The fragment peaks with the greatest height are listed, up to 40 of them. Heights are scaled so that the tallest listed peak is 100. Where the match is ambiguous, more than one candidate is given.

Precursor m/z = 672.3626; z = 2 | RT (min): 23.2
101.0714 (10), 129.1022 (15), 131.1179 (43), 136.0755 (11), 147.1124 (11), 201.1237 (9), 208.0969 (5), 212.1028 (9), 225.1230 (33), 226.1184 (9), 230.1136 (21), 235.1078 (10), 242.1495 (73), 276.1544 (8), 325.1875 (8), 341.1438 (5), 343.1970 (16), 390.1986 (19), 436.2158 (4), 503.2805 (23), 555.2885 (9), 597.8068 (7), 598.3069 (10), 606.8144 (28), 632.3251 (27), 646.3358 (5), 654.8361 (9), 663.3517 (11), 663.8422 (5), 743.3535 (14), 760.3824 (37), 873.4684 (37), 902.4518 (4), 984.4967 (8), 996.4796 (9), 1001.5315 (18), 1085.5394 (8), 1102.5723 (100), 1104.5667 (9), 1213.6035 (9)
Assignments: 147.11: y1 +K, 276.15: y2 +E, 390.20: y3 +N, 503.28: y4 +L, 632.33: y5 +E, 760.38: y6 +Q, 873.47: y7 +L, 1001.53: y8 +Q, 1102.57: y9 +T, 242.15: b2 +IQ, 343.20: b3 +T, 129.10: y1-H2O, 743.35: y6-NH3, 984.50: y8-NH3, 1085.54: y9-NH3, 1213.60: y10-NH3, 606.81: y10-H2O 2+, 225.12: b2-NH3, 325.19: b3-H2O, 663.35: parent-H2O 2+, 663.84: parent-NH3 2+, 212.10: int QT-H2O, 230.11: int QT, 101.07: Imm-Q
Candidates:
  IQTQLQELNEK | 0.99
Mods: none
Monoisotopic mass: 1342.7092 Da
Precursor mass error: +1.0 ppm
Precursor neutral mass: 1342.711 Da

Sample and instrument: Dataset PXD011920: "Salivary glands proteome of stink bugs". The sample: material: salivary glands (mature females); extract: soluble protein, trypsin digest. The enzyme used for digestion was trypsin. Acquisition was done on Q Exactive Plus.